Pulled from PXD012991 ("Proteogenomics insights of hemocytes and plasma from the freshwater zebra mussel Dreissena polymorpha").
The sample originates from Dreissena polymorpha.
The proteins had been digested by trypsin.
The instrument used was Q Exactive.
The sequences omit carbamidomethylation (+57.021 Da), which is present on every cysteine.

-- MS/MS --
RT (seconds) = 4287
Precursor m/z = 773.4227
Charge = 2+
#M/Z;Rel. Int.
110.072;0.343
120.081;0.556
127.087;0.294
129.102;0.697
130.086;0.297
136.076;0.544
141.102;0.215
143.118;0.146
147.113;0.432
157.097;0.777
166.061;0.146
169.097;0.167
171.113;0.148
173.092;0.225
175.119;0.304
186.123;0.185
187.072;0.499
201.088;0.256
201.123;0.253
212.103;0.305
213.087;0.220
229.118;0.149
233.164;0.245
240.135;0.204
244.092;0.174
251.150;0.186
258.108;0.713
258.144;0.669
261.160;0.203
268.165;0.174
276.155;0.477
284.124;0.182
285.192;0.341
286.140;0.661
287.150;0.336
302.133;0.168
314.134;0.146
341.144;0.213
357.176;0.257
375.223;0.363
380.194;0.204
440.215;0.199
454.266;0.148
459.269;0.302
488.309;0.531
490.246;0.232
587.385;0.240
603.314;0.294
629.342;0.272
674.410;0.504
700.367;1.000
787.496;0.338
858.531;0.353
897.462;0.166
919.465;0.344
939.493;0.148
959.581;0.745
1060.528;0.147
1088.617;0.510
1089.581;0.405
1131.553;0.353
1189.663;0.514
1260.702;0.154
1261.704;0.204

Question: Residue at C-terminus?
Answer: Lysine, written K.

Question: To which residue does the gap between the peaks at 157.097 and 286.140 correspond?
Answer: Subtraction gives 129.043, which matches the residue mass of glutamate (E) (129.043).

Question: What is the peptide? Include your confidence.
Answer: VGEATETALSVLVEK (confidence 99%)

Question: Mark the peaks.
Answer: 147.11 [y1]; 276.16 [y2]; 375.22 [y3]; 488.31 [y4]; 674.41 [y6]; 787.50 [y7]; 858.53 [y8]; 959.58 [y9]; 1088.62 [y10]; 1189.66 [y11]; 1260.70 [y12]; 157.10 [b2]; 286.14 [b3]; 357.18 [b4]; 130.09 [y1-17]; 440.22 [b5-18]; 129.10 [a2]; 258.14 [a3]; 173.09 [internal AT]; 187.07 [internal GE]; 201.09 [internal EA]; 201.12 [internal LS]; 229.12 [internal VE]; 258.11 [internal GEA]; 284.12 [internal EAT-18]; 302.13 [internal EAT]; 1261.70 [y12+i]
Further peaks fit a co-eluting peptide: FRIPDITMDINGR [z=2] - 175.12 [y1]; 459.27 [y4]; 629.34 [b5]; 919.47 [y8]; 1131.55 [y10]